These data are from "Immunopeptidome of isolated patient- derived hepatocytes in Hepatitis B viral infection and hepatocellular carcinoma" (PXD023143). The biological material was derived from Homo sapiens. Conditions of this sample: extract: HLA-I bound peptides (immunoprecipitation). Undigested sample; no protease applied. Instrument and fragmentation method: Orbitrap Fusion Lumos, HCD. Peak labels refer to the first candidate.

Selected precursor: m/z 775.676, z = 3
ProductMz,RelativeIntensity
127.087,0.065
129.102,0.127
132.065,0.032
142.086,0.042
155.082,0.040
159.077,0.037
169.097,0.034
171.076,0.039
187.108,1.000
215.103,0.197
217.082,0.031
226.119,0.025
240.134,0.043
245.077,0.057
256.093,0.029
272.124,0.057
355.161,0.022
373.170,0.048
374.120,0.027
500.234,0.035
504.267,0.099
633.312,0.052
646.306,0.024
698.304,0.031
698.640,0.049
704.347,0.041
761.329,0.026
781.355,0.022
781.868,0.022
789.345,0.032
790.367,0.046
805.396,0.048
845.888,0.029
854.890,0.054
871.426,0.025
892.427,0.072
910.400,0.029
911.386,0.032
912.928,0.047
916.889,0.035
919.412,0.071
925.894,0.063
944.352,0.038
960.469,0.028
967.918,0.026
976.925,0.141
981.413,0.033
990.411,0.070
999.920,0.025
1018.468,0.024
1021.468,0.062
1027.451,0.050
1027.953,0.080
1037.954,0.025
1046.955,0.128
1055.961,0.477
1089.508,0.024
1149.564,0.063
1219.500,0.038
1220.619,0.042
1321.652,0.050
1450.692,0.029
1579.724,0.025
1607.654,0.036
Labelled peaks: y4 504.27; y5 +E 633.31; y6 +A 704.35; y7 +T 805.40; y8 +S 892.43; y9 +E 1021.47; y10 +K 1149.56; y12 +TA 1321.65; y13 +E 1450.69; y14 +E 1579.72; y14 2+ 790.37; y15 2+ +E 854.89; y16 2+ +E 919.41; y17 2+ +D 976.93; y18 2+ +T 1027.45; y19 2+ +G 1055.96; b2 +DV 215.10; b3 +G 272.12; b4 +T 373.17; b17 2+ 911.39; y15-H2O 2+ 845.89; y16-H2O 2+ 910.40; y17-H2O 2+ 967.92; y19-H2O 2+ 1046.96; b4-H2O 355.16; a2 187.11; int GT 159.08; int TD 217.08; int DE 245.08; int DEE 374.12; y18 2+ iso1 1027.95
Candidates, best first:
1. DVGTDEEEETAKESTAEKDEL (99%)
Calculated mass: 2324.0027 Da; Bond coverage: 15 of 20; Protein match: Endoplasmin (HSP90B1, P14625); Position in protein: 783-803; Neutral mass: 2324.006 Da